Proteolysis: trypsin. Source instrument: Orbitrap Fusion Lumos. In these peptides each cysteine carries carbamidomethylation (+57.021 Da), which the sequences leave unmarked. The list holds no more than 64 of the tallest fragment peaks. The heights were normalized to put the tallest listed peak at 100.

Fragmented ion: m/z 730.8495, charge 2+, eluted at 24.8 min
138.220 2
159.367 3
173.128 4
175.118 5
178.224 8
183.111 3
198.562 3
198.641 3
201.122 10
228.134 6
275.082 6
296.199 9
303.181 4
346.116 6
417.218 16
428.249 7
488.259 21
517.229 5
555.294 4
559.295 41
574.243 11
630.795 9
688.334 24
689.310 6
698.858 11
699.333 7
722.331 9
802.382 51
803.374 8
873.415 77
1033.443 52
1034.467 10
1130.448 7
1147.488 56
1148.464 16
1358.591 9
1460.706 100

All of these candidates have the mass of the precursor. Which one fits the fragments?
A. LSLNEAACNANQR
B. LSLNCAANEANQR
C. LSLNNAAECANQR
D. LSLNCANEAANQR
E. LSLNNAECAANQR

D, that is, LSLNCANEAANQR. Matched b and y ions per candidate: 11 for A, 13 for B, 11 for C, 15 for D and 12 for E.

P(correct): 99%
Fragment ions:
873.415  y8
1147.488  y10
1033.443  y9
802.382  y7
559.295  y5
688.334  y6
488.259  y4
417.218  y3
574.243  y10^2+
201.122  b2
296.199  b3-H2O
722.331  prec-NH3^2+
630.795  y11^2+
428.249  b4
1130.448  y10-NH3
228.134  internal LN
275.082  internal NC
346.116  internal NCA
517.229  y9^2+
175.118  y1
303.181  y2
173.128  a2
183.111  b2-H2O